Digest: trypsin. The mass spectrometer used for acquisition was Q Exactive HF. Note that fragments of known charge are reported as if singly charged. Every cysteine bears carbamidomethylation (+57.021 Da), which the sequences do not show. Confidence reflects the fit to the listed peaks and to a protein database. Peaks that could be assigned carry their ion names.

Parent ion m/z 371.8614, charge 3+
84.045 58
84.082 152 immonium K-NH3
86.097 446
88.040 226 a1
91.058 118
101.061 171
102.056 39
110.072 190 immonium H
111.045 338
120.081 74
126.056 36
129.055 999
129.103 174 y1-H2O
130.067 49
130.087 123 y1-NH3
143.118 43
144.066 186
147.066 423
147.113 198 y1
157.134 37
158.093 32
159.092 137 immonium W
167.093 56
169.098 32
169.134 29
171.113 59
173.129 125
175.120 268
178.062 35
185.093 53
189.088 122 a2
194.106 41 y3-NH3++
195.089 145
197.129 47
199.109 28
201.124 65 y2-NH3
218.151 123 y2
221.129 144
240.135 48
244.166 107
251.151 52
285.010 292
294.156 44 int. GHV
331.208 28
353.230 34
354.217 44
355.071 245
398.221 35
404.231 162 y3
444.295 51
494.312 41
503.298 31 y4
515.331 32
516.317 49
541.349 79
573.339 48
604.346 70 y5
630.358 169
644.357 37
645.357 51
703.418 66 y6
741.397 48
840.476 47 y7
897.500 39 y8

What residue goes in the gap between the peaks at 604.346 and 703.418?
The interval measures 99.072 and matches valine (V), residue mass 99.068.

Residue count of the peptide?
Length: 10 residues.

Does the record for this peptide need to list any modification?
Negative.

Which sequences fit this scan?
- DTGHVTVWAK (confident)

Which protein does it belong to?
Transcription termination/antitermination protein NusA (nusA, A0ABY3Z2B0), residues 51 to 60.